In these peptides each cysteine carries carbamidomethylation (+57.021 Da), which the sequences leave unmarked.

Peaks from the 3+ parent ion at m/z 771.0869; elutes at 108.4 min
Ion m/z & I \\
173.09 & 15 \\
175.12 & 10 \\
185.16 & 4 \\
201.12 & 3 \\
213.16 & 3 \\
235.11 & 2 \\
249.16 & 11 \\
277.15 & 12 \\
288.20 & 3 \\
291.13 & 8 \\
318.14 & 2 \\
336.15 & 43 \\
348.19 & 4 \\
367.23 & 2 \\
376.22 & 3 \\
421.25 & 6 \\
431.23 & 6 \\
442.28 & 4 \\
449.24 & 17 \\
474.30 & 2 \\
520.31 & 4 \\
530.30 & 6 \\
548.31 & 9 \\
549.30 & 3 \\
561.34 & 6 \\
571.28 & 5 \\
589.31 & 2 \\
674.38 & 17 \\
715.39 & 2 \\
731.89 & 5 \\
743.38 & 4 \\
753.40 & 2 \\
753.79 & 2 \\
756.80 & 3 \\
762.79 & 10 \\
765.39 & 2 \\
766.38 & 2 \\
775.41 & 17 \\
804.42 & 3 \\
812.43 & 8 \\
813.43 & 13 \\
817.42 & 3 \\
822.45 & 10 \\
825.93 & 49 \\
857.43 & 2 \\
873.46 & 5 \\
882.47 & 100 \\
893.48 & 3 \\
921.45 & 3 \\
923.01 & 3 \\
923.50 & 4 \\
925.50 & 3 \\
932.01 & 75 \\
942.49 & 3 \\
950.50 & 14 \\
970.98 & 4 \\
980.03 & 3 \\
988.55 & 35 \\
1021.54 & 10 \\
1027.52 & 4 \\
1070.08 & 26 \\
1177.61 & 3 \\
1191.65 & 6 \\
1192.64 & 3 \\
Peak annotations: 175.12 [y1], 288.20 [y2], 474.30 [y4], 561.34 [y5], 822.45 [y7], 893.48 [y8], 950.50 [y9], 1021.54 [y10], 1191.65 [y12], 674.38 [y13^2], 731.89 [y14^2], 775.41 [y15^2], 825.93 [y16^2], 882.47 [y17^2], 932.01 [y18^2], 988.55 [y19^2], 1070.08 [y20^2], 173.09 [b2], 336.15 [b3], 449.24 [b4], 548.31 [b5], 1177.61 [b11], 589.31 [b11^2], 804.42 [y7-18], 817.42 [y16-17^2], 873.46 [y17-18^2], 923.01 [y18-18^2], 923.50 [y18-17^2], 980.03 [y19-17^2], 318.14 [b3-18], 431.23 [b4-18], 530.30 [b5-18], 421.25 [a4], 520.31 [a5], 185.16 [int LV-28], 213.16 [int LV], 235.11 [int AY], 249.16 [int YL-28], 277.15 [int YL], 348.19 [int AYL], 376.22 [int YLV]
Peptide call: TAYLVITSDRGLAGAFNSSVLR (0.99)
Monoisotopic mass: 2310.2332 Da
Error: +2.5 ppm
Share of listed intensity explained: 85%
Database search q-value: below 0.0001
Precursor neutral mass: 2310.239 Da

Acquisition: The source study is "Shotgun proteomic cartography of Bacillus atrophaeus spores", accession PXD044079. Sample from Bacillus atrophaeus ATCC 9372. Conditions of this sample: strain: ATCC 9372; material: spores; extract: SDS-PAGE single band, trypsin digest. The proteins were cleaved with trypsin. Analysis was carried out on Q Exactive HF.